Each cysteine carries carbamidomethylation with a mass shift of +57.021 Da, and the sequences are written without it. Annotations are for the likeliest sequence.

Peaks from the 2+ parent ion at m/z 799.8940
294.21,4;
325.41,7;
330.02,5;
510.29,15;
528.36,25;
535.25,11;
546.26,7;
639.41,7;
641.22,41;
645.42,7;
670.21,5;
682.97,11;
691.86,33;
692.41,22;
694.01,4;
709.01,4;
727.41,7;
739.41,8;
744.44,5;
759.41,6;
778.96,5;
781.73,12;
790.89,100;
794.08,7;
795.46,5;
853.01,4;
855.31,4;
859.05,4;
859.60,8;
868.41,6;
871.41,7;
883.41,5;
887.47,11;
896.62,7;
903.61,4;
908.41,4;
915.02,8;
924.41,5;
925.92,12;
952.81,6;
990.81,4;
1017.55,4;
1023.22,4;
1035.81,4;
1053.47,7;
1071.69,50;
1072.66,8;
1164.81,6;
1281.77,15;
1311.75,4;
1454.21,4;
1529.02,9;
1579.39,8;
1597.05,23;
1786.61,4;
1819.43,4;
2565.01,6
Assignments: 546.26: y4, 645.42: y5, 744.44: y6, 859.60: y7, 1071.69: y9, 1281.77: y11, 641.22: y11^2, 691.86: y12^2, 528.36: b5, 855.31: b8, 1311.75: b12, 727.41: y6-NH3, 682.97: y12-H2O^2, 510.29: b5-H2O, 1164.81: b11-H2O, 790.89: prec-H2O^2, 1072.66: y9 iso1
Leading candidate: TDTPIPDDVVEELR
Conf.: confident
Other contenders: n/a
Formula: C68H111N17O27; Precursor mass error: -6.3 ppm; Explained intensity: 56%; Bond coverage: 8 of 13; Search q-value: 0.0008; Protein match: D-3-phosphoglycerate dehydrogenase (serA2, A0A975GS90); Position in protein: 500-513; Organism: Desulfonema magnum; Neutral mass: 1597.773 Da

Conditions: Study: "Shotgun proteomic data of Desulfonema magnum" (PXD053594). Sample origin: Desulfonema magnum str. Montpellier. Conditions of this sample: material: cells; medium: butyrate; extract: whole-cell lysate, in-solution tryptic digest (shotgun). Proteins were proteolysed with trypsin. Which instrument? Bruker Daltonics amaZon series. The fragment scans are low resolution (about ±0.5 m/z).